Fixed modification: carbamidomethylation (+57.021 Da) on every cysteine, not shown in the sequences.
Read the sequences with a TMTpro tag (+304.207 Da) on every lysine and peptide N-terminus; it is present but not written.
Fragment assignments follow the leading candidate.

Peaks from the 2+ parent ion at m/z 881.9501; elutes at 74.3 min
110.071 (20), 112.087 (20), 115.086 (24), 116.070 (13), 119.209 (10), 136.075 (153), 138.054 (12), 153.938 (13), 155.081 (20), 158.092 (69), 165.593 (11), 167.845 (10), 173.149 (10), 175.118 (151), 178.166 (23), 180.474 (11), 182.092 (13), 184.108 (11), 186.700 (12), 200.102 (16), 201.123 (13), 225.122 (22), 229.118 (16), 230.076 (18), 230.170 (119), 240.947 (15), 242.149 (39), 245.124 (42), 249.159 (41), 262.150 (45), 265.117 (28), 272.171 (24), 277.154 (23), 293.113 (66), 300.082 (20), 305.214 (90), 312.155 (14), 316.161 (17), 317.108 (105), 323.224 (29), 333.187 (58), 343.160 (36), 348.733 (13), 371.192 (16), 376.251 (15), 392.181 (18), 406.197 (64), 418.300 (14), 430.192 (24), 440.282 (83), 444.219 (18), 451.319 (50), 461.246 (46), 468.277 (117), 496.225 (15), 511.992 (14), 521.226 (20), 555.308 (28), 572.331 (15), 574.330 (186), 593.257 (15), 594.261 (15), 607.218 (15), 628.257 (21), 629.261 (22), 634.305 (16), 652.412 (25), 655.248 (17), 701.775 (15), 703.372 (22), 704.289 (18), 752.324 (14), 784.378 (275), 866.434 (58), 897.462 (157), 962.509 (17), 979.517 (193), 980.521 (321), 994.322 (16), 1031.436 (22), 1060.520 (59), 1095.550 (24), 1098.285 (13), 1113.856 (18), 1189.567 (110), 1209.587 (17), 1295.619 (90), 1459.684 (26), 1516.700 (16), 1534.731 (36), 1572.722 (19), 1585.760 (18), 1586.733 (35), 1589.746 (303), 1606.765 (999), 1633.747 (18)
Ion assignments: [(784.378, "b4"), (979.517, "y8"), (574.330, "y5"), (897.462, "b5"), (136.075, "imm. Y"), (175.118, "y1"), (468.277, "b1"), (1189.567, "b7"), (317.108, "int(SND)"), (1295.619, "y11"), (305.214, "tag ion"), (440.282, "a1"), (158.092, "y1-17"), (406.197, "int(LYE)"), (1060.520, "b6"), (866.434, "y7"), (333.187, "y3"), (461.246, "y4"), (262.150, "y2"), (245.124, "y2-17"), (343.160, "int(NDL)"), (555.308, "b2"), (430.192, "int(SNDL)"), (703.372, "y6"), (112.087, "imm. R-17"), (521.226, "int(DLYE)"), (392.181, "int(DLY)"), (444.219, "y4-17"), (316.161, "y3-17"), (371.192, "int(ELQ)")]
Candidate: YSNDLYELQASR
Confidence in the match: 99%
Competing matches: none found
Modifications: only the fixed ones
Calculated mass: 1761.8858 Da
Error: -0.1 ppm
Share of listed intensity explained: 44%
Backbone bonds with an ion: 10 of 11
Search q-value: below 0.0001
Protein: Host cell factor 1 (Hcfc1, Q61191)
Protein positions: 106-117
Neutral mass: 1761.886 Da

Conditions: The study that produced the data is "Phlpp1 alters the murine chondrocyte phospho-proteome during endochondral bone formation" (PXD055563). Source species: Mus musculus. Sample conditions: material: chondrocytes; extract: total protein (unenriched); fraction: 09. Peptides were produced with trypsin as the protease. Instrument | Orbitrap Fusion Lumos.